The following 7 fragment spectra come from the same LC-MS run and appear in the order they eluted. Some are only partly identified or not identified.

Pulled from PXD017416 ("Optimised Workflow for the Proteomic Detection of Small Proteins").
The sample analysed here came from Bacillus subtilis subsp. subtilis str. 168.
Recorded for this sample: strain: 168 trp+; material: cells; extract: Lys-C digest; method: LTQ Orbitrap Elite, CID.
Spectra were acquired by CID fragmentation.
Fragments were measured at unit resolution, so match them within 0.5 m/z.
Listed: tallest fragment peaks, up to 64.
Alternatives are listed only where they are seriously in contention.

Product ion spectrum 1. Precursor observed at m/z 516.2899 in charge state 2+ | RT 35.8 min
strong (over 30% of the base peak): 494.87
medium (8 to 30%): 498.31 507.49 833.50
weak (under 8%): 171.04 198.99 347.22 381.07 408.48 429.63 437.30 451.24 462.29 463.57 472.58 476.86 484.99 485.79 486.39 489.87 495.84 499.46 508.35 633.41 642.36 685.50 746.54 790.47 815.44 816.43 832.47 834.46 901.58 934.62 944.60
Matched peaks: {"347.22": "y3 +TVK", "633.41": "y5 +K[+43.0058]D", "833.50": "y7 +SL", "934.62": "y8 +T", "198.99": "b2 +PT", "507.49": "prec-H2O 2+", "834.46": "y7 isotope"}
Best hit: PTSLK[+43.0058]DTVK
Confidence in the match: good, 90%
Bond coverage: 4 of 8
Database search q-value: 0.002

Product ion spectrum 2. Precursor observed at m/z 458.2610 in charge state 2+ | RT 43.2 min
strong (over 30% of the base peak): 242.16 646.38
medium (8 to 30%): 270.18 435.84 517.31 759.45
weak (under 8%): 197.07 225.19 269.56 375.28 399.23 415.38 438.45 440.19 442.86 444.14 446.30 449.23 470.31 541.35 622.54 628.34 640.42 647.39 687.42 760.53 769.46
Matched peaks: {"375.28": "y3 +VEK", "446.30": "y4 +A", "517.31": "y5 +A", "646.38": "y6 +E", "759.45": "y7 +L", "270.18": "b2 +[+57.0215]-VL", "399.23": "b3 +E", "470.31": "b4 +A", "541.35": "b5 +A", "640.42": "b6 +V", "769.46": "b7 +E", "628.34": "y6-H2O", "242.16": "a2", "449.23": "prec-H2O 2+", "647.39": "y6 isotope", "760.53": "y7 isotope"}
Best hit: [+57.0215]-VLEAAVEK
Confidence in the match: fair, 80%

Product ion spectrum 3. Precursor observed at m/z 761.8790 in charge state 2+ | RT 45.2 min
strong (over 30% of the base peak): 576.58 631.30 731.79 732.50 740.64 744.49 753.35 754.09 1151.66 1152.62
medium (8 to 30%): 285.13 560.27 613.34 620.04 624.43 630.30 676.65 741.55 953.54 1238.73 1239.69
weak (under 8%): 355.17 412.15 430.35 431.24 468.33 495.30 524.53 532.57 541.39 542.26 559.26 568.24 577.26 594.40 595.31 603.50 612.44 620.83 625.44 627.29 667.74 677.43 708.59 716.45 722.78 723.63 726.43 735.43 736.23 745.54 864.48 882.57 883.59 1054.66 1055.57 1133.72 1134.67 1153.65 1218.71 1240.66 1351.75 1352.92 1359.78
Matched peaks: {"468.33": "y4", "624.43": "y5 +R", "953.54": "y8 +AEE", "1054.66": "y9 +T", "1151.66": "y10 +P", "576.58": "y10 2+", "1238.73": "y11 +S", "620.04": "y11 2+", "1351.75": "y12 +L", "676.65": "y12 2+", "285.13": "b2 +[+43.0058]-QL", "1055.57": "b9", "1218.71": "b10 +Y", "735.43": "y6-H2O", "864.48": "y7-H2O", "1133.72": "y10-H2O", "355.17": "b3-NH3", "1359.78": "b12-NH3", "613.34": "a6", "625.44": "y5 isotope", "1152.62": "y10 isotope", "1239.69": "y11 isotope", "1352.92": "y12 isotope"}
Best hit: [+43.0058]-QLSPTAEERYGTK
Confidence in the match: good, 85%
Bond coverage: 8 of 12
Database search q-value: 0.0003

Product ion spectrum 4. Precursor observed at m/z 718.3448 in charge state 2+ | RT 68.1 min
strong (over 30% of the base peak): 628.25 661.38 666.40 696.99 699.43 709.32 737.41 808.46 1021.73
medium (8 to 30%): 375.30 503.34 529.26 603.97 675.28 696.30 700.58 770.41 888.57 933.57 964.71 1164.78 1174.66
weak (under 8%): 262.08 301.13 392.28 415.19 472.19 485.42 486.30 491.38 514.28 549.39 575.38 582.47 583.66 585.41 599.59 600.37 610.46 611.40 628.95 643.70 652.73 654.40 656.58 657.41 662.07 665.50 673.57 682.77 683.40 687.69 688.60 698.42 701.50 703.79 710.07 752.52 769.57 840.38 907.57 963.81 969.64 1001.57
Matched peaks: {"262.08": "y2 +DK", "375.30": "y3 +I", "503.34": "y4 +Q", "666.40": "y5 +Y", "737.41": "y6 +A", "808.46": "y7 +A", "907.57": "y8 +V", "964.71": "y9 +G", "1021.73": "y10 +G", "575.38": "y11 2+ +Q", "603.97": "y12 2+ +G", "661.38": "y13 2+ +D", "415.19": "b4", "472.19": "b5 +G", "529.26": "b6 +G", "628.25": "b7 +V", "699.43": "b8 +A", "770.41": "b9 +A", "933.57": "b10 +Y", "1174.66": "b12 +QI", "485.42": "y4-H2O", "486.30": "y4-NH3", "600.37": "a7", "709.32": "prec-H2O 2+", "700.58": "b8 isotope"}
Best hit: [+43.0058]-ADGQGGVAAYQIDK
Confidence in the match: good, 85%
Bond coverage: 12 of 13
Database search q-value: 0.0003

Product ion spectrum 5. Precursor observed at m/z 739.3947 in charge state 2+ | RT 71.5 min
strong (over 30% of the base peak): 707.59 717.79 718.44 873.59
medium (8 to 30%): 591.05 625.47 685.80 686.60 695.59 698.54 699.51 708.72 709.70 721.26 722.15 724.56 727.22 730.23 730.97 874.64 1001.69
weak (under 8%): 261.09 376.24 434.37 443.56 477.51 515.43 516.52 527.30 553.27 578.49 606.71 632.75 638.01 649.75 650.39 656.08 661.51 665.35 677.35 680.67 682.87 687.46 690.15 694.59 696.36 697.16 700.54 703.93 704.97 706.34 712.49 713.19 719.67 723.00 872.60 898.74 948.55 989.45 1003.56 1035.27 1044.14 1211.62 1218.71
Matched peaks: {"261.09": "y3 +GGK", "578.49": "y6 +GFI", "677.35": "y7 +V", "873.59": "y9 +PV", "1001.69": "y10 +K", "625.47": "y12 2+ +M[+15.9949]T", "376.24": "b3 +[+43.0058]-ANM[+15.9949]", "730.23": "prec-H2O 2+", "874.64": "y9 isotope"}
Best hit: [+43.0058]-ANM[+15.9949]TKPVVGFIGGK
Confidence in the match: fair, 80%

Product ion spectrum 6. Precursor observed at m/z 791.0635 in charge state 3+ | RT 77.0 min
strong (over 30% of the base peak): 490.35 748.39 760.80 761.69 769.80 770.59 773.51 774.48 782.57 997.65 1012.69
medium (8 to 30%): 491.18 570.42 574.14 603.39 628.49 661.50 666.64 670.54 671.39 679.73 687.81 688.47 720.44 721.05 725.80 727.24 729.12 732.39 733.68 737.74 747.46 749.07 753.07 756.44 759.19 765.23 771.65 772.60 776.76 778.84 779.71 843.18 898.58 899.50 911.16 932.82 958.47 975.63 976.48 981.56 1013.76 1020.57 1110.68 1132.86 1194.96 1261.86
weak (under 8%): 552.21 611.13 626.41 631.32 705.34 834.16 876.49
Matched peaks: {"490.35": "y4", "603.39": "y5 +I", "732.39": "y6 +E", "975.63": "y8 +NE", "1261.86": "y10 +DK[+43.0058]", "631.32": "y10 2+", "687.81": "y11 2+ +L", "737.74": "y12 2+ +V", "899.50": "y15 2+ +NPL", "1020.57": "y17 2+ +NQ", "898.58": "b8", "997.65": "b9 +V", "1110.68": "b10 +L", "671.39": "b6-NH3", "574.14": "b5 or y9 2+", "491.18": "y4 isotope"}
Best hit: TTENQNPLVLDK[+43.0058]NEEISQQK
Confidence in the match: good, 85%
Bond coverage: 9 of 19
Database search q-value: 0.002

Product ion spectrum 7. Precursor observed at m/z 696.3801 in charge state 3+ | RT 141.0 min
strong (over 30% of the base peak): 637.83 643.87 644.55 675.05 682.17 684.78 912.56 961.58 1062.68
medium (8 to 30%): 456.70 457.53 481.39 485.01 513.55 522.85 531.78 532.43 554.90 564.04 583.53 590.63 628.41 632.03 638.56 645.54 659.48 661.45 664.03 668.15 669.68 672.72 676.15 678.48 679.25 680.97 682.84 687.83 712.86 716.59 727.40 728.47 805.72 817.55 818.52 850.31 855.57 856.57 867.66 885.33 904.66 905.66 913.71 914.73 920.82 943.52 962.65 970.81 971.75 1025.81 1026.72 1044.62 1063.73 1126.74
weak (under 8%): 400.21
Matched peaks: {"532.43": "y4", "716.59": "y6 +AL", "817.55": "y7 +T", "904.66": "y8 +S", "961.58": "y9 +G", "481.39": "y9 2+", "1062.68": "y10 +T", "680.97": "y13 2+ +QGI", "643.87": "y18 3+", "628.41": "b5", "855.57": "b7 +VQ", "912.56": "b8 +G", "513.55": "b9 2+ +I", "1126.74": "b10 +T", "564.04": "b10 2+", "920.82": "b17 2+", "400.21": "y7-H2O 2+", "818.52": "y7 isotope", "856.57": "b7 isotope", "905.66": "y8 isotope", "913.71": "b8 isotope", "962.65": "y9 isotope", "1063.73": "y10 isotope"}
Best hit: [+43.0058]-DTRVIVQGITGSTALFHTK
Confidence in the match: tentative, 60%